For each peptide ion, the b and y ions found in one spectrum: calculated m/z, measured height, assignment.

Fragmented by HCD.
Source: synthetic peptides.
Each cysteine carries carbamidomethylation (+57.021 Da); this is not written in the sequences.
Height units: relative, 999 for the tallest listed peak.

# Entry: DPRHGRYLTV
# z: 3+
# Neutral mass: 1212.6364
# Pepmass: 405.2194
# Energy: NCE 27
  Peak m/z      Abund Annotation
   110.071         71     imm. H
   118.086        999         y1
   219.134        404         y2
   253.627         66       b4++
   360.188        194       b6++
   423.235         50       y7++
   498.262        444       b8++
   501.286        105       y8++
   548.786        303       b9++
   549.812        147       y9++
   708.404        187         y6

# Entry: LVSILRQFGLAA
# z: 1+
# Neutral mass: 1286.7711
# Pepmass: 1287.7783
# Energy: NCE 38
  Peak m/z      Abund Annotation
   213.160        577         b2
   300.192        999         b3
   413.276        335         b4
   682.461        523         b6

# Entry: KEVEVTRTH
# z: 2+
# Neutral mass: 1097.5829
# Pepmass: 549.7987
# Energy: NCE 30
  Peak m/z      Abund Annotation
   156.077        999         y1
   357.213        455         b3
   742.384        612         y6
   943.521        100         b8